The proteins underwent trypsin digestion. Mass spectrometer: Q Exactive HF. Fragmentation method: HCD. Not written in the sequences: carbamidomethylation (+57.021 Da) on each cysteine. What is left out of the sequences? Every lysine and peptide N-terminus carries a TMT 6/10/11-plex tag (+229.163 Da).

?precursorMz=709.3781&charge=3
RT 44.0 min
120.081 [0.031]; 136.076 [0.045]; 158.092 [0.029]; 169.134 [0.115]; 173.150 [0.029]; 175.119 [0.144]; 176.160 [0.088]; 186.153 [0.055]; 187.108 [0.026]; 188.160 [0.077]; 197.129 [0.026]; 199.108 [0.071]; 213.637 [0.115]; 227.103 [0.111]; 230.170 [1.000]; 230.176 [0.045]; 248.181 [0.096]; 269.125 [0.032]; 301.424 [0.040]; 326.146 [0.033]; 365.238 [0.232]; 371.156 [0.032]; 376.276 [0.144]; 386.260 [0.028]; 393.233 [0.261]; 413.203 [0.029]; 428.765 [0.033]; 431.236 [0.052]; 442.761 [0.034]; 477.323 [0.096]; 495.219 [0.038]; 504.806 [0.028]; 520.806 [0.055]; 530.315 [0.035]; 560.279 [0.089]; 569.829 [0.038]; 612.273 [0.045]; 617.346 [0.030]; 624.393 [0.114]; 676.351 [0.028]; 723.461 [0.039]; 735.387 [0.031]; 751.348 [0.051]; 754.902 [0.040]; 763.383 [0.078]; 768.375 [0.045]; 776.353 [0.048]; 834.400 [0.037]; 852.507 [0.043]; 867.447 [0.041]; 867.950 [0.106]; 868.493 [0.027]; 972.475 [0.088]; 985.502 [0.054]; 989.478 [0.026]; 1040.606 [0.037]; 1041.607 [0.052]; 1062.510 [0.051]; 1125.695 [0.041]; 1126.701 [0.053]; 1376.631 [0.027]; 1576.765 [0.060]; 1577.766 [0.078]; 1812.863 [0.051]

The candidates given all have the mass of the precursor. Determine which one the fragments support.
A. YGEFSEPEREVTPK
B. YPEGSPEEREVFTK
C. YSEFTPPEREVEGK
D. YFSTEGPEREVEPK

YPEGSPEEREVFTK, choice B.

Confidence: 99%
Interpreted peaks: cleaved tag = 230.170, b1+ = 393.233, a1+ = 365.238, y1+ = 376.276, y3+ = 624.393, y2+ = 477.323, b5+ = 763.383, Y immonium = 136.076, y5+ = 852.507, y13++ = 867.447, y4+ = 723.461, PEGS internal = 371.156, F immonium = 120.081, a5+ = 735.387, b4+ = 676.351, y6++ = 504.806, b7+ = 989.478
Probably mixed in: QRELQVGIPVTDEAGQR, charge 3, m/z 709.06; its peaks: y1+ = 175.119, y4+ = 431.236, y5+ = 560.279, y7+ = 776.353, y9+ = 972.475, b7+ = 1040.606